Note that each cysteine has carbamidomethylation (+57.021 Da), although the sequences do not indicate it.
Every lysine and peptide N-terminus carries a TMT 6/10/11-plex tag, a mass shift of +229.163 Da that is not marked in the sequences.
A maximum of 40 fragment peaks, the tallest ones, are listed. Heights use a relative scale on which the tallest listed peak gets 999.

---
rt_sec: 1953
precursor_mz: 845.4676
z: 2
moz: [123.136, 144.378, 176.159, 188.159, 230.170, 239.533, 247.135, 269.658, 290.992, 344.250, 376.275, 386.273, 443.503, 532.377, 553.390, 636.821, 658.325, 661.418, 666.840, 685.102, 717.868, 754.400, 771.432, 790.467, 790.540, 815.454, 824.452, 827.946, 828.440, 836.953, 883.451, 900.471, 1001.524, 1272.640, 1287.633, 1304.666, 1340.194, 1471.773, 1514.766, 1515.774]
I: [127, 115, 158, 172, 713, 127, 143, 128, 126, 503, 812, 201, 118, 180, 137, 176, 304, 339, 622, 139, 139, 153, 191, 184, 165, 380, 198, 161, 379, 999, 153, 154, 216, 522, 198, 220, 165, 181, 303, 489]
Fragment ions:
mz,ion
230.170,tag ion
376.275,y1
386.273,b1
532.377,y2
661.418,y3
754.400,b4-17
771.432,b4
790.467,y4
836.953,precursor-17^2
883.451,b5-17
900.471,b5
1287.633,y8-17
1304.666,y8
Likeliest peptide: RQQEEEERK (firm)
Molecular formula: C64[13C]8H122N20[15N]2O24 | Theoretical neutral mass: 1688.9211 Da | Precursor error: -0.3 ppm | Explained intensity: 41% | Protein's organism: Homo sapiens | Measured neutral mass: 1688.921 Da

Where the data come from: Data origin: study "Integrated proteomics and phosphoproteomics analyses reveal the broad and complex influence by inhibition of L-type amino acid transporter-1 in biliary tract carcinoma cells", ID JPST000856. Sample species: Homo sapiens. The sample: strain: KKU-213; material: biliary tract cancer cells; extract: whole proteome. Digestion was done with trypsin. Instrument | Q Exactive.